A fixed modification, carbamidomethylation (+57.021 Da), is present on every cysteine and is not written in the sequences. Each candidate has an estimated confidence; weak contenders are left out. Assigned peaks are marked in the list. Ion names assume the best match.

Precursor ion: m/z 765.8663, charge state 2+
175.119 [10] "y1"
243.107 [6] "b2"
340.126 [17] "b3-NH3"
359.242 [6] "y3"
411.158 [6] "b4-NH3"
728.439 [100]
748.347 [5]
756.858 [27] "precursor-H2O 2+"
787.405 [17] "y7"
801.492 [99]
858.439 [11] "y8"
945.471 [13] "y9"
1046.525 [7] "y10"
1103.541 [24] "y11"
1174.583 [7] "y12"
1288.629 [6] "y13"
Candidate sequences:
1. QNNAGTSAGQQDIAR (0.99)
Chemical formula: C59H99N23O25; Mass error: -0.1 ppm; Explained intensity: 43%; Cleavages seen: 9 of 14; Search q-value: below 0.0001; Measured neutral mass: 1529.718 Da; Residues whose order the peaks leave open: Q1-N2, G9-D12, I13-A14

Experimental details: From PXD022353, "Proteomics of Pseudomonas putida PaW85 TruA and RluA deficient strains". The sample was prepared from Pseudomonas putida KT2440. The sample: strain: PaW85 (KT2440 isogenic); material: whole cells; genotype: truA deletion; medium: M9 glucose + casamino acids; time: mid-log phase. The digestion used trypsin. Run on LTQ Orbitrap XL.